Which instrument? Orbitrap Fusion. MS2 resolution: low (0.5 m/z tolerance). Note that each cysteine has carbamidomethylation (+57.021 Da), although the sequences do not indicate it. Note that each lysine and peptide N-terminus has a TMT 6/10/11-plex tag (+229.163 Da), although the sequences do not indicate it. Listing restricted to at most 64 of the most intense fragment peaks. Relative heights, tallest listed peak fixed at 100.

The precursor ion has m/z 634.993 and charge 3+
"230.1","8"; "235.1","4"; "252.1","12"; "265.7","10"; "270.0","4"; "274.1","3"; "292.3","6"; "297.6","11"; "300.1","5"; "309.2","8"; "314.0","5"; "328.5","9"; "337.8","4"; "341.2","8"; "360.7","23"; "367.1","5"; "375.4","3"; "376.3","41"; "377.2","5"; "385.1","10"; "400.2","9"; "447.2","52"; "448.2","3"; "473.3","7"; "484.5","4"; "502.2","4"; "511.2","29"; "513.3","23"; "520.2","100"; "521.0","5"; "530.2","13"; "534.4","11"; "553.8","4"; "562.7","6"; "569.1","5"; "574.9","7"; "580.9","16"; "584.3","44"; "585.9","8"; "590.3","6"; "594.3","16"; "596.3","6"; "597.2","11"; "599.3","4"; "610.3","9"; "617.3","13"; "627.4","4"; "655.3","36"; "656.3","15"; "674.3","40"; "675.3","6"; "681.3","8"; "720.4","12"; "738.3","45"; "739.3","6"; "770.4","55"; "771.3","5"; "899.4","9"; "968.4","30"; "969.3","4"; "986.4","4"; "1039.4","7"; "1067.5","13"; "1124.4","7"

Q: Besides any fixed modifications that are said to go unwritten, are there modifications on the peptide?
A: Yes. Modification(s): phosphorylation on S8 and oxidation on M12.

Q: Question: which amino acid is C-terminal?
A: Lysine, symbol K.

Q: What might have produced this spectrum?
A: GILAADES(ph)VGSM(ox)AK
Reliability: firm

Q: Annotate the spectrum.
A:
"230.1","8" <unassigned>; "235.1","4" <unassigned>; "252.1","12" <unassigned>; "265.7","10" <unassigned>; "270.0","4" <unassigned>; "274.1","3" <unassigned>; "292.3","6" <unassigned>; "297.6","11" <y3(2+)>; "300.1","5" <unassigned>; "309.2","8" <unassigned>; "314.0","5" <unassigned>; "328.5","9" <unassigned>; "337.8","4" <unassigned>; "341.2","8" <y4(2+)>; "360.7","23" <unassigned>; "367.1","5" <unassigned>; "375.4","3" <unassigned>; "376.3","41" <y1>; "377.2","5" <y1+i>; "385.1","10" <unassigned>; "400.2","9" <b2>; "447.2","52" <y2>; "448.2","3" <y2+i>; "473.3","7" <unassigned>; "484.5","4" <unassigned>; "502.2","4" <unassigned>; "511.2","29" <unassigned>; "513.3","23" <b3>; "520.2","100" <unassigned>; "521.0","5" <unassigned>; "530.2","13" <unassigned>; "534.4","11" <b9-H3PO4(2+)>; "553.8","4" <unassigned>; "562.7","6" <b10-H3PO4(2+)>; "569.1","5" <unassigned>; "574.9","7" <unassigned>; "580.9","16" <unassigned>; "584.3","44" <b4>; "585.9","8" <unassigned>; "590.3","6" <unassigned>; "594.3","16" <y3>; "596.3","6" <unassigned>; "597.2","11" <unassigned>; "599.3","4" <unassigned>; "610.3","9" <unassigned>; "617.3","13" <unassigned>; "627.4","4" <a5>; "655.3","36" <b5 or b11(2+)>; "656.3","15" <unassigned>; "674.3","40" <unassigned>; "675.3","6" <unassigned>; "681.3","8" <y4>; "720.4","12" <y5-H2O>; "738.3","45" <y5>; "739.3","6" <y5+i>; "770.4","55" <b6>; "771.3","5" <b6+i>; "899.4","9" <b7>; "968.4","30" <b8-H3PO4>; "969.3","4" <b8-H3PO4+i>; "986.4","4" <y7-H2O>; "1039.4","7" <unassigned>; "1067.5","13" <b9-H3PO4>; "1124.4","7" <unassigned>

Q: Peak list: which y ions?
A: y1, y2, y3, y4 and y5.

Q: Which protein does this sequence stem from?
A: Fructose-bisphosphate aldolase C (ALDOC, P09972), residues 29 to 42.